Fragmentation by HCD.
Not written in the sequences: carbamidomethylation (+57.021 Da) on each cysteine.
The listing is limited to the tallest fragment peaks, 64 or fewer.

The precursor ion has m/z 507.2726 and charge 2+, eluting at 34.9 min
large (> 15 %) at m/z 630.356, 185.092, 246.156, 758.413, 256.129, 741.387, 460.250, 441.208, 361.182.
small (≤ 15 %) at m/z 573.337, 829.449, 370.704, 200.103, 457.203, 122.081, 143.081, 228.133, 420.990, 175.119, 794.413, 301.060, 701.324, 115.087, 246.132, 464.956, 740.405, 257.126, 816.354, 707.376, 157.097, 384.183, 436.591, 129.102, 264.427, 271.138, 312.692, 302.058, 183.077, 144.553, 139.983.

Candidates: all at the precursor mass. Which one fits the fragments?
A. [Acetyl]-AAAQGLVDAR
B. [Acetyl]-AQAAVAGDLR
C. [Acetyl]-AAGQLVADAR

A

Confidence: 99%
Ions assigned: 115.09 is int(AA-CO), 143.08 is int(AA), 157.10 is a2, 175.12 is y1, 185.09 is b2, 200.10 is int(AQ), 228.13 is a3, 246.16 is y2, 256.13 is b3, 257.13 is int(AQG), 271.14 is int(AAQ), 361.18 is y3, 370.70 is y7-H2O²⁺, 384.18 is b4, 441.21 is b5, 460.25 is y4, 573.34 is y5, 630.36 is y6, 740.41 is y7-H2O, 741.39 is y7-NH3, 758.41 is y7, 829.45 is y8